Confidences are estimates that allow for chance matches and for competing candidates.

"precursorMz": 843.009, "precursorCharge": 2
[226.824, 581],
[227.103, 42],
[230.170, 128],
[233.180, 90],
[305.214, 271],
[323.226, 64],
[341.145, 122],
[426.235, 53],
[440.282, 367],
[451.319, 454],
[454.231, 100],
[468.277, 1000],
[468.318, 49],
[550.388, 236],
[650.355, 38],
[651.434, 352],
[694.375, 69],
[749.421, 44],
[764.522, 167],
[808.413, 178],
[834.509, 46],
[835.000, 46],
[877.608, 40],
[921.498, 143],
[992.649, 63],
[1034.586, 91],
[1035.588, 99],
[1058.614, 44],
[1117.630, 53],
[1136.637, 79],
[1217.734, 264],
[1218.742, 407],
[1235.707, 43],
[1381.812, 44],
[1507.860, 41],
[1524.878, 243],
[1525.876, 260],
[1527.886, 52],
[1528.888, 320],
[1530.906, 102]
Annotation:
y1	451.319
y2	550.388
y3	651.434
y4	764.522
y5	877.608
y8	1217.734
b1	468.277
b3	694.375
b4	808.413
b5	921.498
b6	1034.586
b7-H2O	1117.630
a1	440.282
PE internal	227.103
PEN internal	341.145
PENI internal	454.231
cleaved tag	305.214
b6 13C	1035.588
Interpretation: [TMTpro]-YPENILTVK[TMTpro] 99%
PTMs: a TMTpro tag on the N-terminus and a TMTpro tag on K9
Molecular formula: C66[13C]14H131N13[15N]4O21
Calculated monoisotopic mass: 1684.0057 Da
Share of listed intensity explained: 59%
Bond coverage: 7 of 8
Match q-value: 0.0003
Protein's organism: Bdellovibrio bacteriovorus
Measured neutral mass: 1684.003 Da
Residues whose order the peaks leave open: P2-E3

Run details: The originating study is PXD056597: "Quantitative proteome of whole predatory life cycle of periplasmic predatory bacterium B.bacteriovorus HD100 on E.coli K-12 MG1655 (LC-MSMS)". The sample under study is from Bdellovibrio bacteriovorus HD100. Sample details: strain: HD100 and K-12 MG1655; material: cell pellet; genotype: wild type; medium: Ca/HEPES buffer. Enzyme used for proteolysis: trypsin. Note that the instrument was Orbitrap Fusion Lumos.